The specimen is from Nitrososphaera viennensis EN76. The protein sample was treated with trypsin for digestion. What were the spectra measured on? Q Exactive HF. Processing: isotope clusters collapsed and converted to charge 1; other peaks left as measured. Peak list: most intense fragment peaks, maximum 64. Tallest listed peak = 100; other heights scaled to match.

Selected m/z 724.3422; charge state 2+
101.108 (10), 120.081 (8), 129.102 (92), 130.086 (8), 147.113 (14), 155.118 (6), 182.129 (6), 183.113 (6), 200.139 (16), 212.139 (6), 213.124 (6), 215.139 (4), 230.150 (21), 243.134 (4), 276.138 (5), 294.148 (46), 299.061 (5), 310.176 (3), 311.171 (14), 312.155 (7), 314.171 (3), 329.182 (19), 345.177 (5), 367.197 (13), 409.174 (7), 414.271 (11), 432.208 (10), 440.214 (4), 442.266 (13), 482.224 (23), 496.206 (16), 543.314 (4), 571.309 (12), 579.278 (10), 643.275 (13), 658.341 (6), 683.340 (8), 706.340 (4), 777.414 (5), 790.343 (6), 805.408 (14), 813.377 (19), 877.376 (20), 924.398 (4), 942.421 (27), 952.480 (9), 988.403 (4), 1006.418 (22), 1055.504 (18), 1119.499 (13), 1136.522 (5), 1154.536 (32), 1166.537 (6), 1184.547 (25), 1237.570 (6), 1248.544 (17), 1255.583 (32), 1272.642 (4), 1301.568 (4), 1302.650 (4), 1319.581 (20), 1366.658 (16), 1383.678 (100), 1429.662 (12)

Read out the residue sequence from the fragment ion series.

The precursor sits at m/z 724.3422 with charge 2+, so the neutral mass is 1446.670 Da.

y ladder as read from the C-terminus, with water plus a proton (19.018) as the base:
y1 147.113: +128.095 = K
y2 294.148: +147.035 = M(+15.99)
y3 409.174: +115.026 = D
y4 496.206: +87.032 = S
y5 643.275: +147.069 = F
y6 790.343: +147.068 = F
y7 877.376: +87.033 = S
y8 1006.418: +129.042 = E
y9 1119.499: +113.081 = L/I
y10 1248.544: +129.045 = E
y11 1319.581: +71.037 = A
Delta mass, final y ion to intact peptide (MH+): 128.10 = K

From the N-terminus, the b series, with one proton (1.007) as its origin:
b2 200.139: +199.132 = a mass that would fit A + K
b3 329.182: +129.043 = E
b4 442.266: +113.084 = L/I
b5 571.309: +129.043 = E
b6 658.341: +87.032 = S
b7 805.408: +147.067 = F
b8 952.480: +147.072 = F
b10 1154.536: +202.056 = a mass that would fit D + S
b11 1301.568: +147.032 = M(+15.99)
Gap from the last b ion to MH+ - H2O: 128.10 = K

This spectrum was matched to KAEIESFFSDM(+15.99)K, which has a computed mass of 1446.670 Da. Caveat: nothing in these steps tells L from I.

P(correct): 0.99
Peak annotations: y1-H2O (129.102) | y2 (294.148) | b10 (1154.536) | y11-CH4SO (1255.583) | y8-CH4SO (942.421) | y10-CH4SO (1184.547) | y8 (1006.418) | y2-CH4SO (230.150) | y11 (1319.581) | y7 (877.376) | b3 (329.182) | y7-CH4SO (813.377) | y9-CH4SO (1055.504) | y10 (1248.544) | b2 (200.139) | y4 (496.206) | b7 (805.408) | y1 (147.113) | b3-H2O (311.171) | b4 (442.266) | y5 (643.275) | y9 (1119.499) | b5 (571.309) | a4 (414.271) | y5-CH4SO (579.278) | a1 (101.108) | y4-CH4SO (432.208) | b8 (952.480) | y1-NH3 (130.086) | imm F (120.081) | y3 (409.174) | b3-NH3 (312.155) | b11-CH4SO (1237.570) | y6 (790.343) | b2-NH3 (183.113) | b6 (658.341) | b2-H2O (182.129) | y3-CH4SO (345.177) | a7 (777.414) | b10-H2O (1136.522) | y2-H2O (276.138) | y8-H2O (988.403) | b11 (1301.568) | internal EI-CO (215.139) | a5 (543.314) | internal EI (243.134) | internal AEI (314.171)